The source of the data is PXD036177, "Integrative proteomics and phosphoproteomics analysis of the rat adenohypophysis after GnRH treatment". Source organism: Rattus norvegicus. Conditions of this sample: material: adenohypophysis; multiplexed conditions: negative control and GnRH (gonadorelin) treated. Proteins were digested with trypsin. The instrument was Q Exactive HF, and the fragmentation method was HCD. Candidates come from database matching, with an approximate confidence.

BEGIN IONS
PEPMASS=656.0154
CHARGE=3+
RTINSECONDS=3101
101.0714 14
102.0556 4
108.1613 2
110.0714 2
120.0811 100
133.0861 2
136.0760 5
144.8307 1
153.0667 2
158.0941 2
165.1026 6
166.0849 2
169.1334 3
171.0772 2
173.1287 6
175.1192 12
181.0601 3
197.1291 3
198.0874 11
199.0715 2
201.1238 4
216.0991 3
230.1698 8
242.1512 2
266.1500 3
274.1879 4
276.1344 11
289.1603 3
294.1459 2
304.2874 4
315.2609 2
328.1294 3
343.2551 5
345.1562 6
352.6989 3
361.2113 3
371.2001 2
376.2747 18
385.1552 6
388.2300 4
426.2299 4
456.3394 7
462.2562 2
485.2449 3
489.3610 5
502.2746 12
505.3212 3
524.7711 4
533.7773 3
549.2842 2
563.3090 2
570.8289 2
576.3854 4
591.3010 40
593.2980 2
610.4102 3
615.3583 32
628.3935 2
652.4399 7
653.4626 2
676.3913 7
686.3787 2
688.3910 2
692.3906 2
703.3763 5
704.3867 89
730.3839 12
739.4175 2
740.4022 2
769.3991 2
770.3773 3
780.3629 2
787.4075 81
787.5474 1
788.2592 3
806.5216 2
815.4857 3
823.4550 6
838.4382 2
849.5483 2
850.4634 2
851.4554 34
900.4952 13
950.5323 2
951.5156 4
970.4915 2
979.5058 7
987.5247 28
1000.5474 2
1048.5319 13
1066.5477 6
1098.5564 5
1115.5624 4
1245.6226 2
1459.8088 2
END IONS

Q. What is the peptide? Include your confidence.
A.
* (+229.16)-MTELFQSLGDLNNVR 99%

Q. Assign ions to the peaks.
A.
ion	m/z
Imm-Q	101.0714
Imm-E	102.0556
Imm-F	120.0811
y1-NH3	158.0941
int(SL-CO)	173.1287
y1	175.1192
int(QS-H2O)	198.0874
int(SL)	201.1238
int(QS)	216.0991
intact tag	230.1698
y2	274.1879
int(FQ)	276.1344
b1	361.2113
y3-NH3	371.2001
y3	388.2300
b2	462.2562
y4-NH3	485.2449
y4	502.2746
y10-H2O++	549.2842
a3	563.3090
b3	591.3010
y5	615.3583
a4	676.3913
b4-H2O	686.3787
b4	704.3867
y6	730.3839
y7-H2O	769.3991
y7-NH3	770.3773
y7	787.4075
a5	823.4550
b5	851.4554
y8	900.4952
a6	951.5156
y9-NH3	970.4915
b6	979.5058
y9	987.5247
b7-H2O	1048.5319
b7	1066.5477
y10-NH3	1098.5564
y11-NH3	1245.6226